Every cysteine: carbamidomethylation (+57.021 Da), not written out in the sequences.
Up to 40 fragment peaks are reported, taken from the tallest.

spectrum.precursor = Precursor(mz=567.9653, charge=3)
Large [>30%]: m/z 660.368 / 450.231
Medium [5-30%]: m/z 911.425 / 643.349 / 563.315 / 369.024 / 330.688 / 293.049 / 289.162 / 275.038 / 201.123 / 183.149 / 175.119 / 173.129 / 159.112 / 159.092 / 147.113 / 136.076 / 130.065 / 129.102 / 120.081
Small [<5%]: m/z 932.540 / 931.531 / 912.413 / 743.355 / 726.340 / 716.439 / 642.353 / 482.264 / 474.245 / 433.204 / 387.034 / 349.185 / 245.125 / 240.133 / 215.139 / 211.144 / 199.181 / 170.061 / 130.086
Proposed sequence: QKEIEDWLPITSSR (probable, 90%)
Formula: C75H120N20O25
Mass error: +0.4 ppm
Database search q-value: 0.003
Protein: Lysine histidine transporter 1 (LHT1, Q9FKS8)
Taxon: Arabidopsis thaliana
Interpreted peaks:
660.368 y6
450.231 y4
159.092 immonium W
175.119 y1
183.149 int(LP-CO)
563.315 y5
120.081 b2-H2O²⁺
330.688 y6²⁺
911.425 b7-H2O
912.413 b7-NH3
642.353 y6-H2O
211.144 int(LP)
240.133 b2-NH3
433.204 y4-NH3
245.125 y2-NH3
215.139 int(IT)
482.264 b4-NH3
349.185 y3
743.355 b6

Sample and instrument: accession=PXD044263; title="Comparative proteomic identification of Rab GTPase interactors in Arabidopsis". In terms of species, the sample is from Arabidopsis thaliana. The study sought candidate interactors of post-Golgi Rab GTPases in Arabidopsis roots. GFP-tagged RAB-A5c, RAB-A2a and RAB-G3f were pulled down with anti-GFP beads from crosslinked microsomes, with untagged wild-type Col-0 plants as control, about three replicates per line. Interactor lists were ranked by comparing the proteomes. Conditions of this sample: strain: Col-0; material: roots; treatment: naphthyl acetic acid; dose: 5 µM; time: 3 days after treatment (17 days growth); medium: 0.3x Murashige and Skoog, 1% sucrose, liquid; extract: anti-GFP co-immunoprecipitation of crosslinked microsomes. enzyme=trypsin. Run on Q Exactive.